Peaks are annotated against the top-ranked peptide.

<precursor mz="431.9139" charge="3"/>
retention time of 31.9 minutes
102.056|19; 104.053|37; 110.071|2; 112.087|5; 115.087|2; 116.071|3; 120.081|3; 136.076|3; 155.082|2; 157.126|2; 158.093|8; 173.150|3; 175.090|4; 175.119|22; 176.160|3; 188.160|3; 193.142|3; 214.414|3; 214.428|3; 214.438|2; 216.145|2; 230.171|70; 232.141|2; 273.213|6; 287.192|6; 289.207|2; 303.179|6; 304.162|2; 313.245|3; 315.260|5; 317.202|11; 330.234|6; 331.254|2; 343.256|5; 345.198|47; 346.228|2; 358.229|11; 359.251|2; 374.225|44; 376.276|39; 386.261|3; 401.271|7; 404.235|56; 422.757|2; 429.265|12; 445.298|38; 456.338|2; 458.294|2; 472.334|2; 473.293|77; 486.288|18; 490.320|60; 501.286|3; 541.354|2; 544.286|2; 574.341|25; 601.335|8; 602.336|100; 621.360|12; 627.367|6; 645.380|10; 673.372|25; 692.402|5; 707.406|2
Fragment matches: 602.336 (b4), 473.293 (b3), 230.171 (tag ion), 490.320 (y2), 374.225 (b2), 376.276 (y1), 445.298 (a3), 104.053 (imm. M), 673.372 (b5), 574.341 (a4), 102.056 (imm. E), 621.360 (y3), 317.202 (b1), 645.380 (a5), 692.402 (y4), 346.228 (a2), 359.251 (y1-NH3), 289.207 (a1)
Top candidate: (tmt)-SGVEAMNK(tmt)
Confidence: 99%
Close rivals: none found
Elemental formula: C49[13C]8H98N12[15N]2O17S
Calculated mass: 1292.7164 Da
Error: +2.7 ppm
Share of listed intensity explained: 65%
Bond coverage: 7 of 7
Protein's organism: Mus musculus
Neutral mass: 1292.720 Da
Stretches of unproven order: none

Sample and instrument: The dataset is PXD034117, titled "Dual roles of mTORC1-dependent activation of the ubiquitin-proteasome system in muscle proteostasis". Taxon: Mus musculus. The enzyme used for digestion was trypsin. The experiment used Q Exactive HF as its mass spectrometer.